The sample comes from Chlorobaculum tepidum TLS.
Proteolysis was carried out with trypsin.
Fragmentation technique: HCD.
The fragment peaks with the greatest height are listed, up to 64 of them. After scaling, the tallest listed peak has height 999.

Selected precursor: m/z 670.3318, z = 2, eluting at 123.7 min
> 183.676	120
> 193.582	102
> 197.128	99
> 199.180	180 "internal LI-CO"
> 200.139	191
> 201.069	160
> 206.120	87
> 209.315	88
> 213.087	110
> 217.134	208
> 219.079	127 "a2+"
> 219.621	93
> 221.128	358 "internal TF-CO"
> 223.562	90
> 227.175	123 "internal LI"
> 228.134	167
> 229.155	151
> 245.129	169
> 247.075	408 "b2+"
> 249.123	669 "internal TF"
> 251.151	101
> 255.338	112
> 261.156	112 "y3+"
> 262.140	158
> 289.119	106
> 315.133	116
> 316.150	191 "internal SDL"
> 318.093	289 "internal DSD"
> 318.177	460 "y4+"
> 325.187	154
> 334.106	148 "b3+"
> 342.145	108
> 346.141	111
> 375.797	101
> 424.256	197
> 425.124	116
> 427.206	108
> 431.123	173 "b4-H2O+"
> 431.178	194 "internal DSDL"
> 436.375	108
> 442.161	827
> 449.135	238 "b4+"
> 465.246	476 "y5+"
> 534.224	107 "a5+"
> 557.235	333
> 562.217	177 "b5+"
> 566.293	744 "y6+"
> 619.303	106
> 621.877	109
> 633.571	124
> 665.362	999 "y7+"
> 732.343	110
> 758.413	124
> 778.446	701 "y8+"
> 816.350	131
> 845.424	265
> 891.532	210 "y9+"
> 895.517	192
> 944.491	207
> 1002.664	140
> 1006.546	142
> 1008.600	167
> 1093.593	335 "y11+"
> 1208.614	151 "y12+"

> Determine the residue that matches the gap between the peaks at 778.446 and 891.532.
Difference 113.086, in line with leucine or isoleucine (L/I) (residue mass 113.084).

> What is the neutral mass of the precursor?
By the relation M = (m/z − 1.00728) × 2, M is 1338.649 Da.

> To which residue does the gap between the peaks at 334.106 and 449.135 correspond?
Here the gap is 115.029, a match for aspartate (D) with its residue mass of 115.027.

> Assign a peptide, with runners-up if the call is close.
MDSDLIVTFGGGK [secure, 99%]

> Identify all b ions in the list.
b2, b3, b4 and b5.

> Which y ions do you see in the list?
y3, y4, y5, y6, y7, y8, y9, y11 and y12.

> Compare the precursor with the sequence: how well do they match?
Against the calculated m/z of 670.3318, the error is +0.1 ppm.